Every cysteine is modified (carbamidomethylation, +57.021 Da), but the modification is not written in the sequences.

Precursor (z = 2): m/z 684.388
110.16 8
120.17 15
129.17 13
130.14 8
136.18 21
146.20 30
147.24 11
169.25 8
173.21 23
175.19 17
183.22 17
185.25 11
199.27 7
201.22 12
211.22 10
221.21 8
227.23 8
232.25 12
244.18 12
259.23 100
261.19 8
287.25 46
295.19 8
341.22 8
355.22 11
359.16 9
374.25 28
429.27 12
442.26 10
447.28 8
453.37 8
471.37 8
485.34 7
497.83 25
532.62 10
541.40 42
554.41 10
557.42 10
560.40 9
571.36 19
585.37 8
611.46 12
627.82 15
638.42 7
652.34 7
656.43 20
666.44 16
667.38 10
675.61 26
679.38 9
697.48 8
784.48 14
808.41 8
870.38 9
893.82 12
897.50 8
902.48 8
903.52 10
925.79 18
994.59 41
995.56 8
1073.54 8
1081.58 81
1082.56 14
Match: [+26.0157]-IFSPISHLNSVK 50%; else anything else 50%
Ions assigned: 447.28 y4+, 560.40 y5+, 697.48 y6+, 784.48 y7+, 897.50 y8+, 994.59 y9+, 497.83 y9++, 1081.58 y10+, 541.40 y10++, 287.25 b2+, 374.25 b3+, 471.37 b4+, 808.41 b7+, 129.17 y1-H2O+, 429.27 y4-H2O+, 679.38 y6-H2O+, 453.37 b4-H2O+, 903.52 b8-H2O+, 259.23 a2+, 675.61 precursor-H2O++, 110.16 imm H, 120.17 imm F, 995.56 y9+ 13C, 1082.56 y10+ 13C

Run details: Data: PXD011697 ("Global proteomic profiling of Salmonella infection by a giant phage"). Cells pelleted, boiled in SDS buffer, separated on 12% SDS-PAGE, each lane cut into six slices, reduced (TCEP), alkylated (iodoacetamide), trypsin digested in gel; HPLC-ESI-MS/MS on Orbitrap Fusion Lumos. Conditions of this sample: organism: Salmonella enterica serovar Typhimurium; material: cells; medium: M9CA medium with glucose. The proteins underwent trypsin digestion. Tandem mass spectra were obtained on Orbitrap Fusion Lumos. Fragments were measured at unit resolution, so match them within 0.5 m/z.